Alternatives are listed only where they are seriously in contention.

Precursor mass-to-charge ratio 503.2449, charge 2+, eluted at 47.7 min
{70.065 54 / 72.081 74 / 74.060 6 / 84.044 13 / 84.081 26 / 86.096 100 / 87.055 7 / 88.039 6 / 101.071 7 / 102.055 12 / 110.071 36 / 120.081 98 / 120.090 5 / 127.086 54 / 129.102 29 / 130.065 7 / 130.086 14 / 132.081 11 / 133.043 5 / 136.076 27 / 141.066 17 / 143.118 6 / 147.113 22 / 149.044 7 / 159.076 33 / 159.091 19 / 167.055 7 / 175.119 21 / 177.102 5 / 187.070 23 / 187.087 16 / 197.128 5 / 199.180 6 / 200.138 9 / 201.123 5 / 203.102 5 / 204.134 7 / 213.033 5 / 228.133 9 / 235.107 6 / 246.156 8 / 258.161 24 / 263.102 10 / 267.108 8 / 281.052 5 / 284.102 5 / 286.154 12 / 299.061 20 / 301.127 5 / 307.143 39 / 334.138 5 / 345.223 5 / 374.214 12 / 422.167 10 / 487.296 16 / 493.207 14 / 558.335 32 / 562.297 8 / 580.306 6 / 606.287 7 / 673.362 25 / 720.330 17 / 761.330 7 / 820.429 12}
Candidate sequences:
- VWNLAN[Deamidated]C[Carbamidomethyl]K (almost certain)
Mods: deamidation on N6 and carbamidomethylation on C7
Precursor mass error: +0.3 ppm
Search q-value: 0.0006
Species: Homo sapiens
Neutral mass: 1004.475 Da
Residues the ladder does not order: V1-W2
Assignments:
| m/z | ion |
|---|---|
| 147.113 | y1 |
| 307.143 | y2 |
| 422.167 | y3 |
| 493.207 | y4 |
| 606.287 | y5 |
| 720.330 | y6 |
| 286.154 | b2 |
| 129.102 | y1-18 |
| 130.086 | y1-17 |
| 258.161 | a2 |
| 72.081 | Imm-V |
| 84.081 | Imm-K-17 |
| 86.096 | Imm-L/I |
| 87.055 | Imm-N |
| 133.043 | Imm-C(cam) |
| 159.091 | Imm-W |

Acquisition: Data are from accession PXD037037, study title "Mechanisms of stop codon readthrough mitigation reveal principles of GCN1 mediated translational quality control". The study covers Caenorhabditis elegans and Homo sapiens. The protease used was trypsin. For these measurements the instrument was Q Exactive HF and fragmentation was done by HCD.